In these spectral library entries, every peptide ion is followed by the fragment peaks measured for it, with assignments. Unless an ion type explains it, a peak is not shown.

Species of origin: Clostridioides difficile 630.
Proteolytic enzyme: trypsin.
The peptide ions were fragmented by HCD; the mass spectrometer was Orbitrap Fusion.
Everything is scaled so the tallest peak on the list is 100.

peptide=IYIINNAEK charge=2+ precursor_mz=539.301
```text
147.112 = 7% "y1"
158.092 = 4% "int. NA-CO"
186.087 = 2% "int. NA"
199.180 = 6% "int. II-CO"
200.139 = 2% "int. IN-CO"
227.175 = 3% "int. II"
228.135 = 6% "int. IN"
229.093 = 8% "int. NN"
249.160 = 100% "a2"
258.146 = 3% "y2-H2O"
276.157 = 7% "y2"
277.155 = 45% "b2"
300.130 = 9% "int. NNA"
315.130 = 3% "int. NAE"
342.176 = 4% "int. INN"
347.193 = 12% "y3"
390.238 = 4% "b3"
413.215 = 6% "int. INNA"
429.175 = 5% "int. NNAE"
455.263 = 3% "int. IINN"
461.239 = 10% "y4"
558.254 = 9% "y5-NH3"
575.279 = 36% "y5"
688.364 = 47% "y6"
801.447 = 56% "y7"
964.511 = 21% "y8"
```
Estimated confidence: very high

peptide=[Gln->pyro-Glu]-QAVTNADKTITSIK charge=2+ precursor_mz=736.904
```text
147.113 = 100% "y1"
173.128 = 26% "int. VT-CO"
183.112 = 9% "int. VT-H2O"
186.087 = 8% "int. NA"
201.124 = 26% "int. VT"
216.098 = 44% "int. TN"
244.129 = 8% "int. DK"
254.150 = 54% "a3"
260.197 = 41% "y2"
282.145 = 61% "b3"
287.135 = 11% "int. TNA"
297.156 = 10% "int. VTN-H2O"
315.166 = 13% "int. VTN"
347.229 = 53% "y3"
365.182 = 58% "b4-H2O"
383.193 = 73% "b4"
402.161 = 24% "int. TNAD"
448.277 = 79% "y4"
479.225 = 25% "b5-H2O"
480.215 = 10% "b5-NH3"
488.785 = 12% "y9(2+)"
497.239 = 15% "b5"
537.295 = 9% "y10-NH3(2+)"
545.809 = 27% "y10(2+)"
561.363 = 31% "y5"
563.792 = 9% "b11(2+)"
568.273 = 65% "b6"
587.822 = 10% "y11-NH3(2+)"
596.337 = 52% "y11(2+)"
645.869 = 12% "y12(2+)"
662.409 = 62% "y6"
666.276 = 11% "b7-NH3"
683.301 = 11% "b7"
727.897 = 15% "p-H2O(2+)"
728.398 = 23% "p-H2O(2+) isotope"
790.504 = 49% "y7"
894.431 = 26% "b9-H2O"
905.530 = 70% "y8"
912.444 = 41% "b9"
976.569 = 74% "y9"
1007.513 = 13% "b10-H2O"
1025.530 = 14% "b10"
1073.589 = 22% "y10-NH3"
1090.609 = 56% "y10"
1108.567 = 12% "b11-H2O"
1174.635 = 14% "y11-NH3"
1191.656 = 34% "y11"
1195.606 = 13% "b12-H2O"
```
Estimated confidence: very high